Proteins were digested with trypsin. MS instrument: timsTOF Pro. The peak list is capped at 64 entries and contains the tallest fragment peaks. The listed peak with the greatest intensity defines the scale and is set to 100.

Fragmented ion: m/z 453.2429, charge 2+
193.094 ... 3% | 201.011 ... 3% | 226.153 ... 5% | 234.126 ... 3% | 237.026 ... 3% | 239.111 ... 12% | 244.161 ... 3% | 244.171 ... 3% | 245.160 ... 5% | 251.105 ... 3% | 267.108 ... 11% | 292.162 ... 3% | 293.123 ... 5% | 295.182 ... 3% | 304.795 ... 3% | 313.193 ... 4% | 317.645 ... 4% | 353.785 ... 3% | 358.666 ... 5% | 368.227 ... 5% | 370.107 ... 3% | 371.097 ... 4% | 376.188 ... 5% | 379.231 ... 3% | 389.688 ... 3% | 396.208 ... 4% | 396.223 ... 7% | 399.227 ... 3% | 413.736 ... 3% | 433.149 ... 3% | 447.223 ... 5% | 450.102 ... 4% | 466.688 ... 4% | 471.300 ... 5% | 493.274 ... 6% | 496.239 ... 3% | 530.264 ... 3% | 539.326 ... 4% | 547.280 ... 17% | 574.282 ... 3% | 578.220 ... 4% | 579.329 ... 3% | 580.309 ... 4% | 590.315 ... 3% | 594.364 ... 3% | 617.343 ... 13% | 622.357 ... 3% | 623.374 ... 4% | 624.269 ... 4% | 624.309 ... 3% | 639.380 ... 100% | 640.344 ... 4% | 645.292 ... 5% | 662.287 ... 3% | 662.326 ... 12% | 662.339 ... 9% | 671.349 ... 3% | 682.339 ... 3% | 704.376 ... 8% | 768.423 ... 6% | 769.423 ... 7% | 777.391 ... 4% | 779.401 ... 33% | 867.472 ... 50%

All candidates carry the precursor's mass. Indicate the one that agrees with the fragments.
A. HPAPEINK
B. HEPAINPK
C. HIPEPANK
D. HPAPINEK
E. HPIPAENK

HEPAINPK, labeled B. Matching the b and y ions to the spectrum gives 1 for A, 4 for B, 1 for C, 1 for D and 1 for E.

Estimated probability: 0.98
What each peak is:
y6	639.380
b6	662.326
a2	239.111
b2	267.108
internal PAIN	396.223
y7	768.423
internal PAINP	493.274
y2-H2O	226.153
b6-NH3	645.292
y6-NH3	622.357